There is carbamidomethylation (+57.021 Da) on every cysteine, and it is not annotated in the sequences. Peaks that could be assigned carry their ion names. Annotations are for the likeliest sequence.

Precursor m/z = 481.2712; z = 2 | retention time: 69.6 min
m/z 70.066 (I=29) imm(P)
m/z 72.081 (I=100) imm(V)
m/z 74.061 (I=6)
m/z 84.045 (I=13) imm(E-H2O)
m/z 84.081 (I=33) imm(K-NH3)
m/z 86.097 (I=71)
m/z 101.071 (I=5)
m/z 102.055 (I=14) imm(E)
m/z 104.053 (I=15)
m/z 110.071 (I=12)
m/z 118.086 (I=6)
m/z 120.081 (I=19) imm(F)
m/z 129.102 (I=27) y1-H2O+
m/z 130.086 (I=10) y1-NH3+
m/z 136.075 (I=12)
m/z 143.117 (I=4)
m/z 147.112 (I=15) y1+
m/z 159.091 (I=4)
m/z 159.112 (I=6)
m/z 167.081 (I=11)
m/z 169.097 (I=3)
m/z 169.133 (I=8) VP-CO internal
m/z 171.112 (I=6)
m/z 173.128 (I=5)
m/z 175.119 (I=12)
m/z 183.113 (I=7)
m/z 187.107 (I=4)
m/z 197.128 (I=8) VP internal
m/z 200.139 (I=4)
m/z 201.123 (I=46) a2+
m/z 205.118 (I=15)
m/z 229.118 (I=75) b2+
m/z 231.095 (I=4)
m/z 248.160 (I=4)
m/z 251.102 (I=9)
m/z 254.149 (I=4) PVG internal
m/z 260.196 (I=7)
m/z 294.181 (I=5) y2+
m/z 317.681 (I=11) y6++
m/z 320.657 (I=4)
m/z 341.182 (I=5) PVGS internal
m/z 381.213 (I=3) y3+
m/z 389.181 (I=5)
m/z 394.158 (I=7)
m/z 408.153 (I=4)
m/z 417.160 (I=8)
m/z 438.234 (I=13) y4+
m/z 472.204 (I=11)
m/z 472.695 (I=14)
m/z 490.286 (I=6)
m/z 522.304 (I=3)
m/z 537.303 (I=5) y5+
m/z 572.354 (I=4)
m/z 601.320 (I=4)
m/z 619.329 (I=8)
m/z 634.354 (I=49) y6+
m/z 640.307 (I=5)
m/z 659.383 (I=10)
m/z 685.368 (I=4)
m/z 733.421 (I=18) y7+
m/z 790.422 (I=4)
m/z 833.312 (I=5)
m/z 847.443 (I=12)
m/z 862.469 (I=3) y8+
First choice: VEVPVGSFK [99%]
Molecular formula: C45H72N10O13
Intensity explained: 60%

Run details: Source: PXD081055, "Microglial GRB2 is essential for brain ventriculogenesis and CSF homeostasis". organism=Mus musculus. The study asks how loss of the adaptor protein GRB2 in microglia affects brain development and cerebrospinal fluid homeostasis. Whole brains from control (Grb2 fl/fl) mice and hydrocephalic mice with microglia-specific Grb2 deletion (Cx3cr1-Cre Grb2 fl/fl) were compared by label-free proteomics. Experimental condition: material: whole brain; genotype: wild type (Grb2 fl/fl control). The proteins had been digested by trypsin. For these measurements the instrument was Q Exactive Plus and fragmentation was done by HCD.